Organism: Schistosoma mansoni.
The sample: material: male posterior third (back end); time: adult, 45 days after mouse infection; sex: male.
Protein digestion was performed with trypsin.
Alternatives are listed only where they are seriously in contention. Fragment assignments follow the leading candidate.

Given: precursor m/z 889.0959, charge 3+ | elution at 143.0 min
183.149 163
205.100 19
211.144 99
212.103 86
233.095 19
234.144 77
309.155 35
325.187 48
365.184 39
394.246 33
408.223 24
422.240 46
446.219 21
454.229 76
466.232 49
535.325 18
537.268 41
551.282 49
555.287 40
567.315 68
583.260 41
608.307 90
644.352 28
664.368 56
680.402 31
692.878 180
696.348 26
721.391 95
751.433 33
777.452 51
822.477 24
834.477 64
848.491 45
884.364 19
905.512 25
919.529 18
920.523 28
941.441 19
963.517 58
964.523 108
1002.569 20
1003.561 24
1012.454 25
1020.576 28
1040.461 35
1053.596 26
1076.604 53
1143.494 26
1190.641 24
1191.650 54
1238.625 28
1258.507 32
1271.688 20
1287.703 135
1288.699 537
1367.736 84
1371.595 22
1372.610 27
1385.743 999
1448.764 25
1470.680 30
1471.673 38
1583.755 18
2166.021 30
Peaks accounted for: y(4) (408.223) | y(5) (555.287) | y(8) (941.441) | y(10) (1143.494) | y(11) (1258.507) | y(12) (1371.595) | y(13) (1470.680) | y(14) (1583.755) | y(19) (2166.021) | y(12) M+1 (1372.610) | y(13) M+1 (1471.673)
Proposed peptide: IGVETPGQYHIVLDSDQEEFGGFK (0.90)
Chemical formula: C120H177N29O40 | Theoretical neutral mass: 2664.2708 Da | Precursor neutral mass: 2664.266 Da | Order taken from the database: I1-T5, P6-H10, S15-D16, Q17-E19, G21-K24